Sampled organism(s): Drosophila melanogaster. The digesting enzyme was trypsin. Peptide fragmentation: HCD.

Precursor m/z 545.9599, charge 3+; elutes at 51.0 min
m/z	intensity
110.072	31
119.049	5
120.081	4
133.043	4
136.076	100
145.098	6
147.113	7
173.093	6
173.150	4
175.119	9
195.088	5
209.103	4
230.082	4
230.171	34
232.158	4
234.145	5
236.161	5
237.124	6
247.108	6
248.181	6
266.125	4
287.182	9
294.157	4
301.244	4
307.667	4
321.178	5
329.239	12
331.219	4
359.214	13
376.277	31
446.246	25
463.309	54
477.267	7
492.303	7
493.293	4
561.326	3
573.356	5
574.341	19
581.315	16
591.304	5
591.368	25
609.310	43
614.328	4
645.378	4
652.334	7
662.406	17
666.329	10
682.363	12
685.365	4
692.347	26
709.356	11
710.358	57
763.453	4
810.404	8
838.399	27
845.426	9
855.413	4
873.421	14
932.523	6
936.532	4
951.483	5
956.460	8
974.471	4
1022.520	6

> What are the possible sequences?
[+229.1629]-ESYTYTAQSK[+229.1629] 0.99

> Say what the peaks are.
  376.277 y1
  463.309 y2
  232.158 y2++
  591.368 y3
  662.406 y4
  763.453 y5
  359.214 b1
  446.246 b2
  609.310 b3
  710.358 b4
  873.421 b5
  974.471 b6
  573.356 y3-H2O
  574.341 y3-NH3
  287.182 y3-H2O++
  645.378 y4-NH3
  591.304 b3-H2O
  692.347 b4-H2O
  855.413 b5-H2O
  956.460 b6-H2O
  331.219 a1
  581.315 a3
  682.363 a4
  845.426 a5
  145.098 int(TA-CO)
  173.093 int(TA)
  136.076 immonium Y
  230.171 whole tag

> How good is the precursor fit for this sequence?
+1.3 ppm, based on a calculated m/z of 545.9592.